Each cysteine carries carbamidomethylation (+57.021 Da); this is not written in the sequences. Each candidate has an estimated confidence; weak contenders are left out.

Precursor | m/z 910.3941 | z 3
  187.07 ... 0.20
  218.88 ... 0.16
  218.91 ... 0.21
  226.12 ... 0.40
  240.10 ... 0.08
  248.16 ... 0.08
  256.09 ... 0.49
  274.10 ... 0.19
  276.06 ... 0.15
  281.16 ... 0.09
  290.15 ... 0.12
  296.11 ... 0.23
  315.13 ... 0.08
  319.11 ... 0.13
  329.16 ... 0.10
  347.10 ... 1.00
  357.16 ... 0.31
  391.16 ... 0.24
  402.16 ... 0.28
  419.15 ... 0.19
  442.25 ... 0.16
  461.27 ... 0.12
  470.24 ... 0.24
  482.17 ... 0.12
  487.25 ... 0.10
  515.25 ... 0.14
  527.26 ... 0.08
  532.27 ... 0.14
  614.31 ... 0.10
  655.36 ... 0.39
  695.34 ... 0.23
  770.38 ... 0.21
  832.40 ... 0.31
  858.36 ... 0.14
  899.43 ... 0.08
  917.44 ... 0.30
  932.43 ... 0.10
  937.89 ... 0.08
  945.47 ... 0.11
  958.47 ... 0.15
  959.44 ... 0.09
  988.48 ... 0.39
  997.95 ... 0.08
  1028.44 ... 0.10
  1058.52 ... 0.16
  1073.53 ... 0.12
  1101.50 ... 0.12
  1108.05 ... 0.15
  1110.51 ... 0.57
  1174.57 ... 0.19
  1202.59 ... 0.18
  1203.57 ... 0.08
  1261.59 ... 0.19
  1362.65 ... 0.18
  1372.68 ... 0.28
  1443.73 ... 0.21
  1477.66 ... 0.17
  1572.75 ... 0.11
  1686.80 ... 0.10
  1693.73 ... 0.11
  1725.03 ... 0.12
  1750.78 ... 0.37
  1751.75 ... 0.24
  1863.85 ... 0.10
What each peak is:
m/z 248.16: y2
m/z 461.27: y4
m/z 655.36: y6
m/z 770.38: y7
m/z 917.44: y8
m/z 988.48: y9
m/z 1174.57: y10
m/z 1261.59: y11
m/z 1362.65: y12
m/z 1477.66: y13
m/z 1693.73: y15
m/z 1750.78: y16
m/z 1863.85: y17
m/z 932.43: y17^2+
m/z 997.95: y18^2+
m/z 1110.51: y21^2+
m/z 187.07: b2
m/z 347.10: b3
m/z 899.43: y8-H2O
m/z 1101.50: y21-H2O^2+
m/z 319.11: a3
m/z 226.12: PGA internal
m/z 276.06: DC internal
m/z 357.16: PGAM internal
m/z 391.16: AFDG internal
m/z 470.24: PGAML internal
m/z 527.26: PGAMLG internal
Candidate peptides:
#1 ADCYPGAMLGSEDTSWAFDGHNVTK (prob. 99%)
Mods: only the fixed ones
Formula: C117H169N31O41S2
Calculated monoisotopic mass: 2728.1534 Da
Precursor error: +2.6 ppm
Share of listed intensity explained: 52%
Protein: Ryanodine receptor (RyR, Q24498)
Protein's organism: Drosophila melanogaster
Order not shown by the fragments: A1-D2, P5-A7, S11-E12, G20-H21, N22-V23, T24-K25
Looks chimeric with: SGEQIVTVTQNEAGLEQIHYLEDR (3+), giving b3 274.10, y2 290.15, b4 402.16, b5 515.25, y4 532.27, y5 695.34, y6 832.40, y7 945.47, y8 1073.53, y11 1372.68

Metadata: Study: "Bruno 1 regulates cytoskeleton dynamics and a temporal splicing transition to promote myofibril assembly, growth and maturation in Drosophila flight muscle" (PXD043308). The specimen is from Drosophila melanogaster. Recorded for this sample: material: flight muscle. Enzyme: trypsin. Spectra were recorded on Q Exactive HF using HCD fragmentation.